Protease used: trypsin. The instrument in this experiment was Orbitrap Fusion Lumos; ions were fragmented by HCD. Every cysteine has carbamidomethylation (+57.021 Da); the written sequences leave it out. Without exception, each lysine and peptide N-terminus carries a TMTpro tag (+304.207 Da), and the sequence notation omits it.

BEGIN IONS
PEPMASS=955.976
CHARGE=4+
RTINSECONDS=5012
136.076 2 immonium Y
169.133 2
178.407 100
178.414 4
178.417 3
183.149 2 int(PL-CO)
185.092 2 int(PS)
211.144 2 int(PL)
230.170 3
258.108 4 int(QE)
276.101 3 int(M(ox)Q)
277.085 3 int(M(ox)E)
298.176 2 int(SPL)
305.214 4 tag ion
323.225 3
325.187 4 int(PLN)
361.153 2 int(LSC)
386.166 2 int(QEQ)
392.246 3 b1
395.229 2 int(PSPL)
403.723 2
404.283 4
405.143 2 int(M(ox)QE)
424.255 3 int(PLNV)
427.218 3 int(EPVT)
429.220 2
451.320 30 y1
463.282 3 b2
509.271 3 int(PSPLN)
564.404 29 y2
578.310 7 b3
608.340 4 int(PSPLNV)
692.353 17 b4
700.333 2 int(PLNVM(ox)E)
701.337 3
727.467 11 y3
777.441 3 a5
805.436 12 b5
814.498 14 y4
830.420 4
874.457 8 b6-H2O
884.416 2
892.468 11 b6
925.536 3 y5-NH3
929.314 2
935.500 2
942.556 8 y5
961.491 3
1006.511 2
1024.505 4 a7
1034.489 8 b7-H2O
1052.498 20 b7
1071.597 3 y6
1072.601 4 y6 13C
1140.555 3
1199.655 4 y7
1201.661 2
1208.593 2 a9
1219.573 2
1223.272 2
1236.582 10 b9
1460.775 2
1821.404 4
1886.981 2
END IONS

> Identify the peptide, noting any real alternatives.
{"SADNLSCPSPLNVM(ox)EPVTELM(ox)QEQSYLK": 0.99}

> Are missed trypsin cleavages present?
Zero missed sites.

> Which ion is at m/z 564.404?
The peak at m/z 564.404 is assigned to y2, which represents the last 2 residues (LK), charge 1+.

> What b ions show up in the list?
b1, b2, b3, b4, b5, b6, b7 and b9.